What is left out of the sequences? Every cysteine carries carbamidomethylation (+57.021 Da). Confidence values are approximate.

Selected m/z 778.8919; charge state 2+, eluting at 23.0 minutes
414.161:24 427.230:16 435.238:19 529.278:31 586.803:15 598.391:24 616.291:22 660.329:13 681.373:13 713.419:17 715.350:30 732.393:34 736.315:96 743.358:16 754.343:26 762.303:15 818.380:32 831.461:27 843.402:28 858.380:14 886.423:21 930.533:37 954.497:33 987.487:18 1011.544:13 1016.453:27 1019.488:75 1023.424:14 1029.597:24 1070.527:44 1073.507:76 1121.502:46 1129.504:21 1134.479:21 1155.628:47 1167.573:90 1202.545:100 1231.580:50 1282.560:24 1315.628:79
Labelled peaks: 435.238 = y3, 681.373 = y5, 1073.507 = y9, 1202.545 = y10, 1315.628 = y11, 1282.560 = b11
Likeliest peptide: QLIEGGDYFVCKK
Probability correct: 99%
Other possibilities: none
Modified residues: only the fixed ones; Elemental formula: C70H109N17O21S; Explained intensity: 23%; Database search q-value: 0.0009

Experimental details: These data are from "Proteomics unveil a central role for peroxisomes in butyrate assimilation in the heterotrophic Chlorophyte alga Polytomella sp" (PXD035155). The biological source of the sample is Polytomella sp. SAG 198.80. The protease used was trypsin. For these measurements the instrument was Q Exactive HF.